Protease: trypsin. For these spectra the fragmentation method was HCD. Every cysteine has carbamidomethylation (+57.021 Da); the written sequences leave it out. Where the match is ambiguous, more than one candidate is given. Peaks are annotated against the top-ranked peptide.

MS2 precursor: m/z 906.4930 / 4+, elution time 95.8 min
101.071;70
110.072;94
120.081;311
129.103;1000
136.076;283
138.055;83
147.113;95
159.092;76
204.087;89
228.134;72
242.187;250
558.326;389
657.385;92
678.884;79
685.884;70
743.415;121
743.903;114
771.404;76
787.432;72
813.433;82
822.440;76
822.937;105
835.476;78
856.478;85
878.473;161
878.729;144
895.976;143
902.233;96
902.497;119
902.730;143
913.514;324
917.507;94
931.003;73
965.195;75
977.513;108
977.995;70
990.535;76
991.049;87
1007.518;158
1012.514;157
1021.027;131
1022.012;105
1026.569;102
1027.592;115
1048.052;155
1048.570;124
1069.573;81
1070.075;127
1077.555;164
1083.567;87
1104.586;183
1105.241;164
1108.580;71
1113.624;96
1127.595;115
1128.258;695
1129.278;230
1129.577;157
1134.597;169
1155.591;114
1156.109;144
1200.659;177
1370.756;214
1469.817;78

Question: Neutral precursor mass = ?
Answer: 3621.943 Da; that is (m/z − 1.00728) times 4.

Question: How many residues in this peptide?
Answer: The peptide is 34 residues long.

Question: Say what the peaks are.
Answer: 147.11 y1 +K | 558.33 y5 | 657.39 y6 +V | 856.48 y8 +AQ | 913.51 y9 +G | 1113.62 y11 +SL | 1200.66 y12 +S | 1370.76 y14 +GL | 685.88 y14 2+ | 1469.82 y15 +V | 835.48 y17 2+ +SI | 990.54 y19 2+ +FY | 1069.57 y21 2+ +SA | 242.19 b2 +LK | 678.88 b12 2+ | 743.42 b13 2+ +E | 822.44 b15 2+ +SA | 895.98 b16 2+ +F | 977.51 b17 2+ +Y | 1021.03 b18 2+ +S | 1077.56 b19 2+ +I | 1155.59 b21 2+ +VG | 129.10 y1-H2O | 813.43 b15-H2O 2+ | 1012.51 b18-NH3 2+ | 902.23 parent-NH3 4+ | 228.13 int. NL | 101.07 imm. Q | 120.08 imm. F | 136.08 imm. Y | 822.94 b15 2+ isotope | 1070.08 y21 2+ isotope

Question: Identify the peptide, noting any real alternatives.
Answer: LKASLDRPFTNLESAFYSIVGLSSLGAQVPDAKK - 99%